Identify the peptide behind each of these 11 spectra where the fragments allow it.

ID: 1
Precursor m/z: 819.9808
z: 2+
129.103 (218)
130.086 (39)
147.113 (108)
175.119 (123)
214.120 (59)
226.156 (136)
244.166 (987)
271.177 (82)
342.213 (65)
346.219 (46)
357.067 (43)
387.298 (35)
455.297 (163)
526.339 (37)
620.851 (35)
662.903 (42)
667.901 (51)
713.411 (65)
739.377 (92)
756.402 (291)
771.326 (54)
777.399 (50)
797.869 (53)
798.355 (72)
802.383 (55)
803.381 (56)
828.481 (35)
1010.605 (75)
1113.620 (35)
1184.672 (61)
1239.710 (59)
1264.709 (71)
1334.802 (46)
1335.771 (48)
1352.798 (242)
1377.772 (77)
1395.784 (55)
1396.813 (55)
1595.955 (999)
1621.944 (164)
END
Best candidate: KAAALANK(carb)ELQTIPK
Posterior probability: 0.85
PTMs: carbamylation on K8
Molecular formula: C72H127N21O22
Precursor mass error: +0.4 ppm
Bonds covered: 7 of 14
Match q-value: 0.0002
Peak assignments: 147.113: y1, 244.166: y2, 828.481: y7, 1113.620: y9, 1184.672: y10, 271.177: b3, 342.213: b4, 455.297: b5, 526.339: b6, 1395.784: b13, 129.103: y1-H2O, 130.086: y1-NH3, 226.156: y2-H2O, 1264.709: b12-H2O, 1377.772: b13-H2O, 214.120: internal-AAA

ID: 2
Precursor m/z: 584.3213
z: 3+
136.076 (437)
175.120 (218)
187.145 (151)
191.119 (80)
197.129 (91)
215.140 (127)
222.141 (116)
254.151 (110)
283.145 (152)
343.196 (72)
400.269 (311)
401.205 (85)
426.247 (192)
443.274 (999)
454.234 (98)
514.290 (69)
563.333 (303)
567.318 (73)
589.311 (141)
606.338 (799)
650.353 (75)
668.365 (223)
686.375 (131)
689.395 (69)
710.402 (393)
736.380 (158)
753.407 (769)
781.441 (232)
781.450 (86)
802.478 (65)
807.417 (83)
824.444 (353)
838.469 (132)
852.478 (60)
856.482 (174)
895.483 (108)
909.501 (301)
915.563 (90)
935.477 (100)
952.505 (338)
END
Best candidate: LTEGIATLGAAFYPK(carb)R
Posterior probability: 0.90
PTMs: carbamylation on K15
Molecular formula: C80H127N21O23
Precursor mass error: +0.4 ppm
Bonds covered: 11 of 15
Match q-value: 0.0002
Peak assignments: 175.120: y1, 443.274: y3, 222.141: y3++, 606.338: y4, 753.407: y5, 824.444: y6, 895.483: y7, 952.505: y8, 215.140: b2, 401.205: b4, 514.290: b5, 686.375: b7, 856.482: b9, 426.247: y3-NH3, 589.311: y4-NH3, 736.380: y5-NH3, 807.417: y6-NH3, 935.477: y8-NH3, 197.129: b2-H2O, 567.318: b6-H2O, 668.365: b7-H2O, 781.450: b8-H2O, 838.469: b9-H2O, 909.501: b10-H2O, 187.145: a2, 343.196: internal-GIAT, 136.076: imm Y

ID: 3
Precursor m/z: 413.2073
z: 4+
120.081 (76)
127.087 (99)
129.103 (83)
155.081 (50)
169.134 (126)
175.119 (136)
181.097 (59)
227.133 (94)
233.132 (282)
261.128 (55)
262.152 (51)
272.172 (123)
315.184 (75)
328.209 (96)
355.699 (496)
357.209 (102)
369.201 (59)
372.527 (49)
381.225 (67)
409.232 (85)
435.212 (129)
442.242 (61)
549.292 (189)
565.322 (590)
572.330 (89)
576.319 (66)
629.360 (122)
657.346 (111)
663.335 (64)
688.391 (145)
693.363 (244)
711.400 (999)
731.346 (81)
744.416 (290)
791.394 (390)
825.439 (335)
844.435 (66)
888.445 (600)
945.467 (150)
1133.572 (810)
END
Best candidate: no reliable match

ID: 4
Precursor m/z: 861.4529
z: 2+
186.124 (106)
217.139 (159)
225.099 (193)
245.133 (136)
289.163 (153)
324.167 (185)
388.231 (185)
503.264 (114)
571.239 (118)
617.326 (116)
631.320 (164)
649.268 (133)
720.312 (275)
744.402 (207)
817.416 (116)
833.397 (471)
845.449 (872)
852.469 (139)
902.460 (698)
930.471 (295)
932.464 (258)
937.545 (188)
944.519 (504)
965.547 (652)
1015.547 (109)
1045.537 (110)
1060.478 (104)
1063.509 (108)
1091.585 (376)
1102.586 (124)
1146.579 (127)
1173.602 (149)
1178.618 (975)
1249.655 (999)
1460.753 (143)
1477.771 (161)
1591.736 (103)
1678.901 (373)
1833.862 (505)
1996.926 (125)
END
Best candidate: IMGK(carb)ASFVTLQDVGGR
Posterior probability: 0.90
PTMs: carbamylation on K4
Molecular formula: C74H124N22O23S
Precursor mass error: -1.0 ppm
Bonds covered: 11 of 15
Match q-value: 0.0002
Peak assignments: 289.163: y3, 388.231: y4, 503.264: y5, 744.402: y7, 845.449: y8, 944.519: y9, 1178.618: y11, 1249.655: y12, 1477.771: y14, 245.133: b2, 631.320: b6, 1091.585: b10, 1460.753: y14-NH3, 217.139: a2

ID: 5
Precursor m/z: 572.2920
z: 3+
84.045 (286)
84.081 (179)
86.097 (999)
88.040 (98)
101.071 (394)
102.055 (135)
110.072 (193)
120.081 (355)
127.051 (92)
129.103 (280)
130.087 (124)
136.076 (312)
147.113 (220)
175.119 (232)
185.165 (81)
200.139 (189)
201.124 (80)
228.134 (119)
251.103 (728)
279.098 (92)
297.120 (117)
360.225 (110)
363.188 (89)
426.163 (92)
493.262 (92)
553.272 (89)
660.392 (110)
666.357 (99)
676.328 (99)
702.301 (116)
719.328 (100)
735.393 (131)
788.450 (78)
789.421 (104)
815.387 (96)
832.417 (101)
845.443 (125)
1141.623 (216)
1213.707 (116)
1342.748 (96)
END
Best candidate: EGQEVIVQIDK(carb)EER
Posterior probability: 0.35
Peak assignments: 175.119: y1, 719.328: y5, 832.417: y6, 702.301: y5-NH3, 815.387: y6-NH3, 297.120: b3-H2O, 426.163: b4-H2O, 102.055: a1, 84.045: imm E-H2O, 86.097: imm L/I, 88.040: imm D, 101.071: imm Q

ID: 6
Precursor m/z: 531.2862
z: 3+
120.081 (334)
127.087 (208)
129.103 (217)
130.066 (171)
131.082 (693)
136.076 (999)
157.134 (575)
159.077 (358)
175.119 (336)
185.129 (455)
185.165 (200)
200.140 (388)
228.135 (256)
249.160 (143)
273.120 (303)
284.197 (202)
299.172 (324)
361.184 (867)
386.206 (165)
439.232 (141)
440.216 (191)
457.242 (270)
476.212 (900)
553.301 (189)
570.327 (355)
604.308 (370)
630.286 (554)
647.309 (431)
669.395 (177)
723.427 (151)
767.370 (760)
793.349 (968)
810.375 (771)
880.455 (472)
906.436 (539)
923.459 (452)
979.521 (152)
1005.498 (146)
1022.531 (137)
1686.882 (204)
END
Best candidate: SANIALVLYK(carb)DGER
Posterior probability: 0.90
PTMs: carbamylation on K10
Molecular formula: C69H114N20O23
Precursor mass error: +0.1 ppm
Bonds covered: 11 of 13
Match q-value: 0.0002
Peak assignments: 175.119: y1, 361.184: y3, 476.212: y4, 647.309: y5, 810.375: y6, 923.459: y7, 1022.531: y8, 159.077: b2, 273.120: b3, 386.206: b4, 457.242: b5, 570.327: b6, 669.395: b7, 630.286: y5-NH3, 793.349: y6-NH3, 906.436: y7-NH3, 1005.498: y8-NH3, 439.232: b5-H2O, 440.216: b5-NH3, 553.301: b6-NH3, 131.082: a2, 157.134: internal-IA-CO, 185.129: internal-IA, 200.140: internal-NI-CO, 228.135: internal-NI, 284.197: internal-ALV, 299.172: internal-ANI, 136.076: imm Y

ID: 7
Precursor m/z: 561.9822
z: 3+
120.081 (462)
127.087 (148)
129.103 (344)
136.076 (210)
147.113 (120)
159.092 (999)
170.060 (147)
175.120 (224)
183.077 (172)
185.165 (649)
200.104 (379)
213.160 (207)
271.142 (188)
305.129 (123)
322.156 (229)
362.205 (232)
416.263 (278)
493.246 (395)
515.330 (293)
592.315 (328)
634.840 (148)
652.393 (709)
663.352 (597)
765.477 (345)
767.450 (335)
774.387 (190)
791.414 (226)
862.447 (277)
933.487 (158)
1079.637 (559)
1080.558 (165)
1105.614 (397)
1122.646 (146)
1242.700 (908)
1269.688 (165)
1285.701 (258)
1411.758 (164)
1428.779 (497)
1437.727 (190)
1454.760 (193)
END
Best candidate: VLWYGEK(carb)IHVAVAR
Posterior probability: 0.80
Peak assignments: 175.120: y1, 416.263: y4, 515.330: y5, 652.393: y6, 765.477: y7, 1122.646: y10, 1285.701: y11, 213.160: b2, 634.840: b10++, 1105.614: y10-NH3, 1454.760: y12-NH3, 185.165: a2, 136.076: imm Y, 159.092: imm W

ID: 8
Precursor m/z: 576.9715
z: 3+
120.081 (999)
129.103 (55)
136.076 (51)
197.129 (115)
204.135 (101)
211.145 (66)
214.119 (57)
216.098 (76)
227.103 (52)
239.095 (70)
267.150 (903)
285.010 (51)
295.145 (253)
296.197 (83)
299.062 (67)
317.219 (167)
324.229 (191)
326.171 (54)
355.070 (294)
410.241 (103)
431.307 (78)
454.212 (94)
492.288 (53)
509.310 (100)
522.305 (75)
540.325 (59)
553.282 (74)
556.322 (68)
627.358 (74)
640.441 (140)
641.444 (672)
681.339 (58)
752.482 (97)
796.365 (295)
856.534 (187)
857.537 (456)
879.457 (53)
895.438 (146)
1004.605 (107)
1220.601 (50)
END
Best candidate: VNPVVPEVVN(deam)QVC(cam)FK
Posterior probability: 0.98
PTMs: deamidation on N10 and carbamidomethylation on C13
Molecular formula: C78H125N19O23S
Precursor mass error: +0.6 ppm
Bonds covered: 8 of 14
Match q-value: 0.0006
Peak assignments: 454.212: y3, 553.282: y4, 681.339: y5, 796.365: y6, 895.438: y7, 1220.601: y10, 214.119: b2, 410.241: b4, 509.310: b5, 129.103: y1-H2O, 492.288: b5-NH3, 296.197: internal-PVV, 326.171: internal-VPE, 120.081: imm F

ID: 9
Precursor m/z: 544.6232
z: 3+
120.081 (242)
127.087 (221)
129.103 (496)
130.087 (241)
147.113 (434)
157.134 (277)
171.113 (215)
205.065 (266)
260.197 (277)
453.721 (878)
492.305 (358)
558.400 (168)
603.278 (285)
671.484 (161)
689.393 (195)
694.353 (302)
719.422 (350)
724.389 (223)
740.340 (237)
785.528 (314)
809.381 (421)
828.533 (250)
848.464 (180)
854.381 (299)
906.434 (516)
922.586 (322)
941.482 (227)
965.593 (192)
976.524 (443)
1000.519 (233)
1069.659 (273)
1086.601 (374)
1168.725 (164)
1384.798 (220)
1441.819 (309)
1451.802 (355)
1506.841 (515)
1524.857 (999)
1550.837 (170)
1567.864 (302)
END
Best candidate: unknown

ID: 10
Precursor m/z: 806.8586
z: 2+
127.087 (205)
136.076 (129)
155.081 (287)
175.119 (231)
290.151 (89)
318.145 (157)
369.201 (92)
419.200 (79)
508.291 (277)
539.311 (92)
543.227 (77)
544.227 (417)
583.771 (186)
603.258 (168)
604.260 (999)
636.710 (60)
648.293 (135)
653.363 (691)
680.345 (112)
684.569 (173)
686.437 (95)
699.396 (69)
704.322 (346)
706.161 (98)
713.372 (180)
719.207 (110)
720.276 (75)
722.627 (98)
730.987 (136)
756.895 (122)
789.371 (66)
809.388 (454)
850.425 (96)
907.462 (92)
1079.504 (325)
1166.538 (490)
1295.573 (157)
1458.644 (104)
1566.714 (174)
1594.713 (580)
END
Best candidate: GPYESGS(fo)GHSSGLGHR
Posterior probability: 0.85
PTMs: formylation on S7
Molecular formula: C66H97N23O25
Precursor mass error: +0.0 ppm
Bonds covered: 10 of 15
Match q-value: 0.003
Peak assignments: 175.119: y1, 369.201: y3, 539.311: y5, 713.372: y7, 850.425: y8, 907.462: y9, 1079.504: y11, 1166.538: y12, 583.771: y12++, 1295.573: y13, 648.293: y13++, 1458.644: y14, 155.081: b2, 318.145: b3, 127.087: a2, 290.151: a3, 136.076: imm Y

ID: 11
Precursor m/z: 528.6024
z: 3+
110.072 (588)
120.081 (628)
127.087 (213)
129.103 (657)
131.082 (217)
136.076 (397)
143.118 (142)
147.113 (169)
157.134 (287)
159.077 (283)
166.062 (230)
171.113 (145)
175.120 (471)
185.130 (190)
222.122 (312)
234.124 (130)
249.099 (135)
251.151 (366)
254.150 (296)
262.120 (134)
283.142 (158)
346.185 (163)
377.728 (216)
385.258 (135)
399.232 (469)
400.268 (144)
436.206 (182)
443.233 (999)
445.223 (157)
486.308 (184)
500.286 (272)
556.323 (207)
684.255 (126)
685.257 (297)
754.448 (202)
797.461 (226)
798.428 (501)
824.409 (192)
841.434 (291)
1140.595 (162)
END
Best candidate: ASADVNGK(carb)PWDPKR
Posterior probability: 0.40
Peak assignments: 175.120: y1, 400.268: y3, 798.428: y6, 1140.595: y9, 159.077: b2, 131.082: a2

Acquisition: Organism: Enterobacter cloacae. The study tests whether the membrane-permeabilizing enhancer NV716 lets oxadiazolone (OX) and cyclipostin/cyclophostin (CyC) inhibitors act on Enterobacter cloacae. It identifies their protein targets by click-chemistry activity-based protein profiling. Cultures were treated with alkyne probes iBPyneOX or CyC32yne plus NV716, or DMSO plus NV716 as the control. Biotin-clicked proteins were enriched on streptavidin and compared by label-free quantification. Peptides were produced with trypsin as the protease. Data were collected on Q Exactive Plus. Peaks come from MaxQuant's processed lists, in which most multiply charged fragments are given as 1+.